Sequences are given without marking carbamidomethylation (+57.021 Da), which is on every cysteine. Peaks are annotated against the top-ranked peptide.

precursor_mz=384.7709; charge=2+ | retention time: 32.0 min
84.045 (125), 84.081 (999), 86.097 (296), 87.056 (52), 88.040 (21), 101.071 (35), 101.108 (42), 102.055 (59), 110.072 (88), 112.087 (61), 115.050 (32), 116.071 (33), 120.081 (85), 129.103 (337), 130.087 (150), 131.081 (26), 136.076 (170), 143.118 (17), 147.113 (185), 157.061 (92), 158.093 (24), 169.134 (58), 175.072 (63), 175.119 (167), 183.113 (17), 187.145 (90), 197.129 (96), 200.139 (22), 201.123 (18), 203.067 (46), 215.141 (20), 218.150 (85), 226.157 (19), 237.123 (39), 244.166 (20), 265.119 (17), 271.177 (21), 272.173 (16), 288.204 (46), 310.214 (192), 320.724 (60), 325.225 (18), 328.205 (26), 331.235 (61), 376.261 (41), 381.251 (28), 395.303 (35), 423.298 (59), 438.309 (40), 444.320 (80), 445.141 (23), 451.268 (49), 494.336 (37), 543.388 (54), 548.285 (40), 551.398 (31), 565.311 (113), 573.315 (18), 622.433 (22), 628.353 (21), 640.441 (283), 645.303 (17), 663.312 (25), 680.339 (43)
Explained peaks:
147.113: y1 +K
218.150: y2 +A
331.235: y3 +I
444.320: y4 +L
543.388: y5 +V
640.441: y6 +P
320.724: y6(2+)
226.157: b2 +KP
325.225: b3 +V
438.309: b4 +L
551.398: b5 +I
622.433: b6 +A
129.103: y1-H2O
130.087: y1-NH3
200.139: y2-H2O
201.123: y2-NH3
101.108: a1
376.261: precursor-NH3(2+)
310.214: PVL internal
423.298: PVLI internal
494.336: PVLIA internal
84.081: imm(K-NH3)
86.097: imm(L/I)
Ranking:
* KPVLIAK	0.90
* KPVLLAK	0.05
Mass alone cannot separate the I and L versions.
Modifications: none
Chemical formula: C37H69N9O8
Share of listed intensity explained: 60%

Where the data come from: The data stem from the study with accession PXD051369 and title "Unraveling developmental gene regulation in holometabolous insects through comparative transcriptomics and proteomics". Biological source: Bombyx mori. Conditions of this sample: material: whole animal; time: pupa, day 3 post-pupation; stage: pupa. Protease used: trypsin. The measurements used Orbitrap Exploris 480 as the mass spectrometer and HCD for fragmentation.